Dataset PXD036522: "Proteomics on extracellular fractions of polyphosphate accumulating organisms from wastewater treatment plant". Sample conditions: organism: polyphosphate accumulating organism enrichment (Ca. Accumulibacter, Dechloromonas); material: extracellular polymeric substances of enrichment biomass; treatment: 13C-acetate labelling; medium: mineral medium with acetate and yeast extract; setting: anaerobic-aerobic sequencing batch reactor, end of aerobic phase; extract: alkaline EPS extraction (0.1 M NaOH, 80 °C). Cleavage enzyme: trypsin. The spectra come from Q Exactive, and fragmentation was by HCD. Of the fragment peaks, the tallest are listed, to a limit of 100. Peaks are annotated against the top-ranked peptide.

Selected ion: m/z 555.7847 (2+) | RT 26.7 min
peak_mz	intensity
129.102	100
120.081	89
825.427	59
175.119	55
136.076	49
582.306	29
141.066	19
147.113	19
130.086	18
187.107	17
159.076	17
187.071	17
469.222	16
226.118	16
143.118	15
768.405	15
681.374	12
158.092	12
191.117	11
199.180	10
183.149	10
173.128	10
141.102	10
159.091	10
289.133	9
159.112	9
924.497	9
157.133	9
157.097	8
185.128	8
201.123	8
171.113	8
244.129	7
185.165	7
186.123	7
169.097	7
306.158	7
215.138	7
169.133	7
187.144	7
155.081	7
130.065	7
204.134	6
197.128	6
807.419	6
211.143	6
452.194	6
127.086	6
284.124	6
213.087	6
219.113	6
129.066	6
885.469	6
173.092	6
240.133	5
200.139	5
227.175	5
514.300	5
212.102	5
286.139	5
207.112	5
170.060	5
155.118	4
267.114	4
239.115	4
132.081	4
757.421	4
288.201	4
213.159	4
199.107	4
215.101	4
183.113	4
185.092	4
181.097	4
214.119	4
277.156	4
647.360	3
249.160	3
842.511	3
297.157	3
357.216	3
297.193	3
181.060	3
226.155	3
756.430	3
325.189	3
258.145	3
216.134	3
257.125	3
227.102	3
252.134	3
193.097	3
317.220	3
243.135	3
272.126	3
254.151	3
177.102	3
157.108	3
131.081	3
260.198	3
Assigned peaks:
ion	m/z
y1+ +R	175.119
y2+ +M	306.158
y3+ +Y	469.222
y4+ +L	582.306
y5+ +V	681.374
y6+ +S	768.405
y7+ +G	825.427
y8+ +V	924.497
b2+ +AD	187.071
b3+ +V	286.139
y1-H2O+	157.108
y1-NH3+	158.092
y2-NH3+	289.133
y3-NH3+	452.194
y7-H2O+	807.419
a2+	159.076
a3+	258.145
internal-VGS-H2O	226.118
internal-VGS	244.129
imm(Y)	136.076
Top candidate: ADVGSVLYMR, very strong, 99%
PTMs: none | Elemental formula: C48H79N13O15S | Intensity explained: 35% | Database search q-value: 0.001 | Stretches of unproven order: A1-D2